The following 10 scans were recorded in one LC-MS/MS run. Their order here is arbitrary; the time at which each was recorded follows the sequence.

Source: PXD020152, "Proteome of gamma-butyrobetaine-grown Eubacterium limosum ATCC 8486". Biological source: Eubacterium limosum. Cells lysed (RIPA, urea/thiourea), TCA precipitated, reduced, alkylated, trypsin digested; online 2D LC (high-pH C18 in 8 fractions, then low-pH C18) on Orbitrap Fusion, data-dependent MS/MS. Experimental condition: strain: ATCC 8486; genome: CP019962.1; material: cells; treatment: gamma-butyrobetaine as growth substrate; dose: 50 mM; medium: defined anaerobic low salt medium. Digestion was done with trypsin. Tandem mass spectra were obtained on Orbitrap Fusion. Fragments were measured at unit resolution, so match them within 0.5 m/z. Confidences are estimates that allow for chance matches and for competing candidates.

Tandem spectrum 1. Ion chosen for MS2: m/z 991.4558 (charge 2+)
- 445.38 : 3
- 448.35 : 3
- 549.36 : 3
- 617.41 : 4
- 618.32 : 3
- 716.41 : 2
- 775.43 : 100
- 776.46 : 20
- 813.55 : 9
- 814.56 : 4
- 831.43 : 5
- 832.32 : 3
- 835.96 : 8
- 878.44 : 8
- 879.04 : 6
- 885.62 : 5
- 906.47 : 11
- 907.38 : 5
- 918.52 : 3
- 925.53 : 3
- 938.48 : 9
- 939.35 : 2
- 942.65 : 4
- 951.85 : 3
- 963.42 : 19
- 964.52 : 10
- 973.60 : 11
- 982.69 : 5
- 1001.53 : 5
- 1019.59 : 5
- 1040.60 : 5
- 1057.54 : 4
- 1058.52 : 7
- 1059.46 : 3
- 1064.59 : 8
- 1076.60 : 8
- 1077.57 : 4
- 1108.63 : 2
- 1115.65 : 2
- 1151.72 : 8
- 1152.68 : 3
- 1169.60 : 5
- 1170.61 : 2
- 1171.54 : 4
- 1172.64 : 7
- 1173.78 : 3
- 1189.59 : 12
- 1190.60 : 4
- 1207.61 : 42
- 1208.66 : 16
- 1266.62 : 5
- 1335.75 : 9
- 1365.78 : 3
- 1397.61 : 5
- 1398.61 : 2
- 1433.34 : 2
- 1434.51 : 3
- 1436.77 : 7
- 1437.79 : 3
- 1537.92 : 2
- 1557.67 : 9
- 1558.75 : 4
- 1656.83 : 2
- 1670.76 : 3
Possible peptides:
* IVVLC[Carbamidomethyl]MDSTGMPETSADR (very strong, 99%)
Ion assignments: 448.35 is y(4), 549.36 is y(5), 716.41 is b(6), 775.43 is y(7), 776.46 is y(7) isotope, 813.55 is b(7)-H2O, 814.56 is b(7)-H2O isotope, 831.43 is b(7), 832.32 is b(7) isotope, 835.96 is y(15)²⁺, 885.62 is y(16)²⁺, 906.47 is y(8), 907.38 is y(8) isotope, 918.52 is b(8), 963.42 is y(9), 964.52 is y(9) isotope, 982.69 is precursor-H2O²⁺, 1001.53 is b(9)-H2O, 1019.59 is b(9), 1058.52 is b(10)-H2O, 1059.46 is b(10)-H2O isotope, 1064.59 is y(10), 1076.60 is b(10), 1077.57 is b(10) isotope, 1189.59 is b(11)-H2O, 1190.60 is b(11)-H2O isotope, 1207.61 is b(11), 1208.66 is b(11) isotope, 1266.62 is y(12), 1397.61 is y(13), 1398.61 is y(13) isotope, 1557.67 is y(14), 1558.75 is y(14) isotope, 1670.76 is y(15)
Recorded at 30.5 min

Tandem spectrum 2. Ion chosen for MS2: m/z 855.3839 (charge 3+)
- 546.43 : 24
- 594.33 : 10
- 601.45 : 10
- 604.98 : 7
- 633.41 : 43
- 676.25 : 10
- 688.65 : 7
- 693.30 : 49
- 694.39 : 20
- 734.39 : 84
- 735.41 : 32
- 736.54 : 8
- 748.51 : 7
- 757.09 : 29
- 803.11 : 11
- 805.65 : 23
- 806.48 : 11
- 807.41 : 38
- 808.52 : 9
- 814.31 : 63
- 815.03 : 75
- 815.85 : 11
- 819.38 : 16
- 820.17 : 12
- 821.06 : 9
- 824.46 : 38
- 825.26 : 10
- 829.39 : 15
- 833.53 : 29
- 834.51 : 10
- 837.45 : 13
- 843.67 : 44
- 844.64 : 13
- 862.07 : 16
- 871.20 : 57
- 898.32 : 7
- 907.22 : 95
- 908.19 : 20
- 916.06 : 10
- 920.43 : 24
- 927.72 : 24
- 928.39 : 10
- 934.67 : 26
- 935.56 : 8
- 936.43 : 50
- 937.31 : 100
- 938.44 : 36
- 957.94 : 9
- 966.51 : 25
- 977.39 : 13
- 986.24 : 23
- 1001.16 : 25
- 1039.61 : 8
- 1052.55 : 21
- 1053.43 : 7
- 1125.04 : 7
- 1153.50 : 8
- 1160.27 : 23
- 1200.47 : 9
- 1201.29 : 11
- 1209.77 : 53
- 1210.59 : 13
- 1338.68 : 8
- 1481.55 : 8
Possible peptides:
* GNC[Carbamidomethyl]DFVMLDTGQYETVTSNDAVK (very strong, 99%)
Ion assignments: 546.43 is y(5), 594.33 is b(5), 604.98 is y(11)-H2O²⁺, 633.41 is y(6), 676.25 is b(6)-NH3, 693.30 is b(6), 694.39 is b(6) isotope, 734.39 is y(7), 735.41 is y(7) isotope, 757.09 is y(14)²⁺, 805.65 is y(15)-H2O²⁺, 814.31 is y(15)²⁺, 824.46 is b(7), 833.53 is y(8), 834.51 is y(8) isotope, 871.20 is y(16)²⁺, 907.22 is b(16)-H2O²⁺, 916.06 is b(16)²⁺, 920.43 is b(8)-NH3, 934.67 is y(9), 935.56 is y(9) isotope, 936.43 is y(17)²⁺, 966.51 is b(17)²⁺, 986.24 is y(18)²⁺, 1001.16 is b(18)-H2O²⁺, 1052.55 is b(9), 1053.43 is b(9) isotope, 1153.50 is b(10), 1160.27 is b(21)²⁺, 1209.77 is b(22)²⁺, 1338.68 is b(12)
Recorded at 31.8 min

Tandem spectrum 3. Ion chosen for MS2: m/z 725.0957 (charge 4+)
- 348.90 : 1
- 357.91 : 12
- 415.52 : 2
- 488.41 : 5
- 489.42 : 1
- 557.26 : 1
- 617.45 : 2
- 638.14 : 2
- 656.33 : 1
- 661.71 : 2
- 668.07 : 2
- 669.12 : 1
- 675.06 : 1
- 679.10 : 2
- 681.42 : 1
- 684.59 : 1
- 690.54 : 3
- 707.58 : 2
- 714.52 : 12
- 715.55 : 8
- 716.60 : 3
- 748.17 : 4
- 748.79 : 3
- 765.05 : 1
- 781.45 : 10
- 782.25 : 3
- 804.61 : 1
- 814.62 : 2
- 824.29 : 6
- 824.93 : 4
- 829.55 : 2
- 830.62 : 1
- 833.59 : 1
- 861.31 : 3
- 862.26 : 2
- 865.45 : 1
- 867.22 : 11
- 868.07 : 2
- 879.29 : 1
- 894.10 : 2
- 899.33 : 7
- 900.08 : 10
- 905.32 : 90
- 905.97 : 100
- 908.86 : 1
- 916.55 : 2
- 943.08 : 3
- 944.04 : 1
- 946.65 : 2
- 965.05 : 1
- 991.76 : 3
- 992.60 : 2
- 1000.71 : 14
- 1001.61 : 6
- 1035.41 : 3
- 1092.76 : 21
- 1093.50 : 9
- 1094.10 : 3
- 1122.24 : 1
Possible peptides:
* AIDQEVVTLMHSTHMGC[Carbamidomethyl]ASDPESILR (very strong, 99%)
Ion assignments: 357.91 is y(6)²⁺, 488.41 is y(4), 489.42 is y(4) isotope, 617.45 is y(5), 714.52 is y(6), 748.17 is y(20)³⁺, 781.45 is y(21)³⁺ or b(14)²⁺, 824.29 is y(22)³⁺, 829.55 is y(7), 830.62 is y(7) isotope, 867.22 is b(16)-H2O²⁺ or y(23)³⁺, 905.32 is y(24)³⁺, 916.55 is y(8), 991.76 is b(18)²⁺, 1092.76 is b(20)²⁺
Recorded at 33.6 min

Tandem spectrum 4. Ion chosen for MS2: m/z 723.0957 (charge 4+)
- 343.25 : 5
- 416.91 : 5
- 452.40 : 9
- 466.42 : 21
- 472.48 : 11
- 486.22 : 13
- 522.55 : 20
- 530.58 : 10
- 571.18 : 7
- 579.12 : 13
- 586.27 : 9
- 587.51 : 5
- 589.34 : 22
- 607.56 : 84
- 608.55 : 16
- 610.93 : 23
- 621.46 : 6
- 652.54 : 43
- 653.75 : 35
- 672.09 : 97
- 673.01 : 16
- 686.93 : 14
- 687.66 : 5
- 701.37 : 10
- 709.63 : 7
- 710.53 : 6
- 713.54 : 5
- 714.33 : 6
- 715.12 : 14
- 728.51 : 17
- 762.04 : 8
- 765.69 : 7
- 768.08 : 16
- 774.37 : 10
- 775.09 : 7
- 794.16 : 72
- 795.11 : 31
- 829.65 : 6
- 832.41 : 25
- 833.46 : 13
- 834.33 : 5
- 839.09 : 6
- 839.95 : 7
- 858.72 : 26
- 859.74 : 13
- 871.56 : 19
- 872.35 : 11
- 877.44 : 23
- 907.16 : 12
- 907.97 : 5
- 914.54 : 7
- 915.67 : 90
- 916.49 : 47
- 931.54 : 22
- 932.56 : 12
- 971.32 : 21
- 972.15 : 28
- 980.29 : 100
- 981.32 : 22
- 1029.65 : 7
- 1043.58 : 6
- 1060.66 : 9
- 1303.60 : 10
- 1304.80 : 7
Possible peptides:
* FINDVENVENEMLEGIVDAHPDYVK (very strong, 99%)
Ion assignments: 466.42 is b(8)²⁺, 486.22 is y(13)³⁺, 522.55 is y(9)²⁺, 571.18 is b(5)-H2O, 579.12 is y(10)²⁺, 589.34 is b(5), 607.56 is y(11)²⁺, 610.93 is y(16)³⁺, 621.46 is y(5), 652.54 is b(11)²⁺, 672.09 is y(12)²⁺, 686.93 is y(18)³⁺, 701.37 is b(6)-NH3, 728.51 is y(13)²⁺, 768.08 is y(20)³⁺, 774.37 is b(13)²⁺, 794.16 is y(14)²⁺, 832.41 is b(7), 833.46 is b(7) isotope, 858.72 is y(15)²⁺ or b(15)-H2O²⁺, 877.44 is y(23)³⁺, 914.54 is b(8)-NH3, 915.67 is y(16)²⁺, 931.54 is b(8), 932.56 is b(8) isotope, 980.29 is y(17)²⁺, 1029.65 is y(18)²⁺, 1060.66 is b(9), 1303.60 is b(11), 1304.80 is b(11) isotope
Recorded at 37.6 min

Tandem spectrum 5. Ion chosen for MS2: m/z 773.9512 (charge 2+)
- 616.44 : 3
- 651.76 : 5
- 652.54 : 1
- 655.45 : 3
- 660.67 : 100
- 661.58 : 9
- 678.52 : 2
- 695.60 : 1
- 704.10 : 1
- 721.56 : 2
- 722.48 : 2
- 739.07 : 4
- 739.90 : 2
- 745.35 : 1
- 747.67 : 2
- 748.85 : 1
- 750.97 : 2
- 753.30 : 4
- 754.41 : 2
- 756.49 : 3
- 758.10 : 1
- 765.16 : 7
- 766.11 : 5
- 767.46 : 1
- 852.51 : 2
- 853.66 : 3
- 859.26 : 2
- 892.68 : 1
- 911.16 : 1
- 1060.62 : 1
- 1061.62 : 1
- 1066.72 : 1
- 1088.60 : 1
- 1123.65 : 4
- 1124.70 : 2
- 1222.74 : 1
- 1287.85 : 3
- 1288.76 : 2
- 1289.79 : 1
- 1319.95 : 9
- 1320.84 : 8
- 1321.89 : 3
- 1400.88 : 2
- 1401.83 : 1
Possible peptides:
* NIPVGTLVHNIELK (very strong, 99%)
Ion assignments: 616.44 is y(5), 660.67 is y(12)²⁺, 753.30 is y(6), 754.41 is y(6) isotope, 765.16 is precursor-H2O²⁺, 852.51 is y(7), 1123.65 is y(10), 1124.70 is y(10) isotope, 1287.85 is b(12), 1288.76 is b(12) isotope, 1319.95 is y(12), 1320.84 is y(12) isotope
Recorded at 30.9 min

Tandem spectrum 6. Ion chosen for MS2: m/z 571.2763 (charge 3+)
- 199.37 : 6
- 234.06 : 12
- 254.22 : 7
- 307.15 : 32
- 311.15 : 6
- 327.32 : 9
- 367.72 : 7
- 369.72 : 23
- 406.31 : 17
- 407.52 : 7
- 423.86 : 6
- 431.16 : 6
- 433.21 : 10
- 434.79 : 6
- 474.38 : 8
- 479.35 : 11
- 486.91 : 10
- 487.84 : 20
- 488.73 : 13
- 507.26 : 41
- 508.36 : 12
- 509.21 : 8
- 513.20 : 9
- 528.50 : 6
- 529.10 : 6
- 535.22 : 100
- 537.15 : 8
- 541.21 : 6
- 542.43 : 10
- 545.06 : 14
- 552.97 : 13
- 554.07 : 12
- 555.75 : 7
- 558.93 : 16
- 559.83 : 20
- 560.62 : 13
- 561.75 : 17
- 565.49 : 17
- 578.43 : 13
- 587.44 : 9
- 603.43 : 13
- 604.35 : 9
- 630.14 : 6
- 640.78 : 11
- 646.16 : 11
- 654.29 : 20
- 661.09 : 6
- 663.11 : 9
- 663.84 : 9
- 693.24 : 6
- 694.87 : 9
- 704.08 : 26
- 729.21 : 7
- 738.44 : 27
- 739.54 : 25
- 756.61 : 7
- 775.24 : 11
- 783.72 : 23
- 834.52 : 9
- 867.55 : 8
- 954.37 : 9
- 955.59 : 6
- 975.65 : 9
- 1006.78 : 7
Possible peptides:
* KVVITGC[Carbamidomethyl]SEC[Carbamidomethyl]ATVC[Carbamidomethyl]K (very strong, 99%)
Ion assignments: 254.22 is y(4)²⁺, 307.15 is y(2), 327.32 is b(3), 369.72 is y(6)²⁺, 406.31 is y(3), 487.84 is b(9)²⁺, 507.26 is y(4), 508.36 is y(4) isotope, 558.93 is b(10)-H2O²⁺, 565.49 is precursor-H2O³⁺, 578.43 is y(5), 603.43 is b(11)²⁺, 693.24 is y(12)²⁺, 738.44 is y(6), 783.72 is b(14)²⁺ or y(14)-H2O²⁺, 867.55 is y(7), 954.37 is y(8)
Recorded at 22.2 min

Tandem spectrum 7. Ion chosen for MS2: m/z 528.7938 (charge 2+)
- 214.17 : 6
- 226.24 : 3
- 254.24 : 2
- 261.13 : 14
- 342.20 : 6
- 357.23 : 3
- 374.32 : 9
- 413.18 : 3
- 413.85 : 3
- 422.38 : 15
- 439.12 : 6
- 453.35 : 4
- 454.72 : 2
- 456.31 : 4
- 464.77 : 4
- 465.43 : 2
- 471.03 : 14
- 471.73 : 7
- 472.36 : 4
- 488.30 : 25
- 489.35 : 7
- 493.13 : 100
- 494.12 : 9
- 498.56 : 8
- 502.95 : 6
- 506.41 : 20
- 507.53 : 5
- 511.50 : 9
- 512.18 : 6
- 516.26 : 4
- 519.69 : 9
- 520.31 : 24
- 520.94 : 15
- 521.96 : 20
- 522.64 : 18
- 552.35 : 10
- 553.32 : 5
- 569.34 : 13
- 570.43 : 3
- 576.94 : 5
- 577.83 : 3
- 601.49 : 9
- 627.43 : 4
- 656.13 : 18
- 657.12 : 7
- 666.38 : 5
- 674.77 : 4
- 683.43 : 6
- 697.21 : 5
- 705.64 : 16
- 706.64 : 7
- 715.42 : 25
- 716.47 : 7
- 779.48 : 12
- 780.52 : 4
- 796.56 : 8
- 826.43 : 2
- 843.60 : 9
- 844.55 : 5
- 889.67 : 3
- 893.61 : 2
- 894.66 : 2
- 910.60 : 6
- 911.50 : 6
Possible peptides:
* GGVQNLNLNK (very strong, 99%)
Ion assignments: 214.17 is b(3), 261.13 is y(2), 342.20 is b(4), 357.23 is y(3)-NH3, 374.32 is y(3), 422.38 is y(7)²⁺, 456.31 is b(5), 488.30 is y(4), 489.35 is y(4) isotope, 519.69 is precursor-H2O²⁺, 552.35 is b(6)-NH3, 553.32 is b(6)-NH3 isotope, 569.34 is b(6), 570.43 is b(6) isotope, 601.49 is y(5), 666.38 is b(7)-NH3, 683.43 is b(7), 715.42 is y(6), 716.47 is y(6) isotope, 779.48 is b(8)-NH3, 780.52 is b(8)-NH3 isotope, 796.56 is b(8), 843.60 is y(7), 844.55 is y(7) isotope, 893.61 is b(9)-NH3, 910.60 is b(9)
Recorded at 23.3 min

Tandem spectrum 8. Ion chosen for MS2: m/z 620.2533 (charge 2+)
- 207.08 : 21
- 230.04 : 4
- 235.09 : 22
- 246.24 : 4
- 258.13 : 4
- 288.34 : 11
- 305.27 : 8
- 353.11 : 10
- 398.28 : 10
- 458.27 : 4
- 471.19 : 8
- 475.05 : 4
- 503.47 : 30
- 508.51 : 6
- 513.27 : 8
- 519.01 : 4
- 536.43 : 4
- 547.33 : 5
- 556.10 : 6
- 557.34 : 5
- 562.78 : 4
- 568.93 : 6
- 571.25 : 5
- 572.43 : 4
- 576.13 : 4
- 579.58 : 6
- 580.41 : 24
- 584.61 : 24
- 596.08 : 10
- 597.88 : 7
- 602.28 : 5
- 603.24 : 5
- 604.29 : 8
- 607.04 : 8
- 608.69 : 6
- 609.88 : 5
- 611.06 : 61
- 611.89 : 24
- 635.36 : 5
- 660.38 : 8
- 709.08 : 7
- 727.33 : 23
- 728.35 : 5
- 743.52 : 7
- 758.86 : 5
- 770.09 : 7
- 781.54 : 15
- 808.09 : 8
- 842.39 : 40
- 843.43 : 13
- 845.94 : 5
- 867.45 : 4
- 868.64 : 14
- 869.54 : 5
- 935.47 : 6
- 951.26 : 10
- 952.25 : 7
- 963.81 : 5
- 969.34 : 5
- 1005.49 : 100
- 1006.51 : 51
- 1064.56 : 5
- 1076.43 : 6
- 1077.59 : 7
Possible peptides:
* YAYDFC[Carbamidomethyl]DTGK (very strong, 99%)
Ion assignments: 207.08 is a(2), 235.09 is b(2), 305.27 is y(3), 398.28 is b(3), 503.47 is y(8)²⁺, 513.27 is b(4), 580.41 is y(5), 611.06 is precursor-H2O²⁺, 660.38 is b(5), 727.33 is y(6), 728.35 is y(6) isotope, 842.39 is y(7), 843.43 is y(7) isotope, 935.47 is b(7), 1005.49 is y(8), 1006.51 is y(8) isotope
Recorded at 26.0 min

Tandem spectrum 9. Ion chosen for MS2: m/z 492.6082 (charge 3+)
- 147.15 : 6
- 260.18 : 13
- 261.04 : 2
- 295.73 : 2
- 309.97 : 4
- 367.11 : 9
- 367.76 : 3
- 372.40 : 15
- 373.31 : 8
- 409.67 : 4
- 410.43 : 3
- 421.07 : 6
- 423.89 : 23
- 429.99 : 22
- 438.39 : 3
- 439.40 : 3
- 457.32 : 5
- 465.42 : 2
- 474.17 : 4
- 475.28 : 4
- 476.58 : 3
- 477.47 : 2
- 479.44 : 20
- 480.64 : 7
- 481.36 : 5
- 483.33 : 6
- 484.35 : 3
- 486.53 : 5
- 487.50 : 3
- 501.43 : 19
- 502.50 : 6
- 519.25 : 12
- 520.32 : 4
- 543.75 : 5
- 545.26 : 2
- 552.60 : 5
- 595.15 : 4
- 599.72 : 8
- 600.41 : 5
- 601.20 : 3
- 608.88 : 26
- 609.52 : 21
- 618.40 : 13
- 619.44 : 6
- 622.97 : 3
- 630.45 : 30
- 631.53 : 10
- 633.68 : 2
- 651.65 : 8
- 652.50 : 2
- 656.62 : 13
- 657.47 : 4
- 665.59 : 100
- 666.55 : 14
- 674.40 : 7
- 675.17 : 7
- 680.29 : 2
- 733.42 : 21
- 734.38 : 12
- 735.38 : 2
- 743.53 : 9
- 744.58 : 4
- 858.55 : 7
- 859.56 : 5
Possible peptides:
* KGAFDVDLEQILK (very strong, 99%)
Ion assignments: 147.15 is y(1), 260.18 is y(2) or b(5)²⁺, 367.11 is b(7)²⁺, 372.40 is y(6)²⁺, 423.89 is b(8)²⁺, 429.99 is y(7)²⁺, 479.44 is y(8)²⁺ or b(9)-H2O²⁺, 501.43 is y(4), 502.50 is y(4) isotope, 519.25 is b(5), 520.32 is b(5) isotope, 608.88 is b(11)²⁺, 618.40 is b(6), 619.44 is b(6) isotope, 630.45 is y(5), 631.53 is y(5) isotope, 656.62 is b(12)-H2O²⁺, 665.59 is b(12)²⁺, 674.40 is y(12)²⁺, 733.42 is b(7), 734.38 is b(7) isotope, 743.53 is y(6), 744.58 is y(6) isotope, 858.55 is y(7), 859.56 is y(7) isotope
Recorded at 33.4 min

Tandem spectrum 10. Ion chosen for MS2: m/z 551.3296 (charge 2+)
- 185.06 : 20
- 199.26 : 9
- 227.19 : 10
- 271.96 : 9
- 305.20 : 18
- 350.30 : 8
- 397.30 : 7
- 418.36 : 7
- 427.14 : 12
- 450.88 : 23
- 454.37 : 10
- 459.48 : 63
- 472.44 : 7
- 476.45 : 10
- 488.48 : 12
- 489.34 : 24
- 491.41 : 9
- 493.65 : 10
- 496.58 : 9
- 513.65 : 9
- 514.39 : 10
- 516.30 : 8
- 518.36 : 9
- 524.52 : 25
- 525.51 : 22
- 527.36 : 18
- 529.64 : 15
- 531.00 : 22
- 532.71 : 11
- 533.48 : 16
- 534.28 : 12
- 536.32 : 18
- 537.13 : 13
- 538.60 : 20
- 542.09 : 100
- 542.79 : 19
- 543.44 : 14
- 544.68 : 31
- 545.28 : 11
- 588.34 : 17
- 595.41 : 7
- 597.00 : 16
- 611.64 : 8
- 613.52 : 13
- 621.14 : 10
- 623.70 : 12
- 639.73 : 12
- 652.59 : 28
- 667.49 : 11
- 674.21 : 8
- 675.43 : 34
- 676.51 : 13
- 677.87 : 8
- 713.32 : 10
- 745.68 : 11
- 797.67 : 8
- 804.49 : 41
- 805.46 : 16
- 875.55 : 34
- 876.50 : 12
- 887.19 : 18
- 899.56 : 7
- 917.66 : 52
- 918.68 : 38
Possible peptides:
* ALLESVALGTK (very strong, 99%)
Ion assignments: 185.06 is b(2), 305.20 is y(3), 418.36 is y(4), 427.14 is b(4), 459.48 is y(9)²⁺, 472.44 is y(5)-NH3, 489.34 is y(5), 514.39 is b(5), 516.30 is y(10)²⁺, 542.09 is precursor-H2O²⁺, 588.34 is y(6), 595.41 is b(6)-H2O, 613.52 is b(6), 675.43 is y(7), 676.51 is y(7) isotope, 804.49 is y(8), 805.46 is y(8) isotope, 899.56 is y(9)-H2O, 917.66 is y(9), 918.68 is y(9) isotope
Recorded at 29.0 min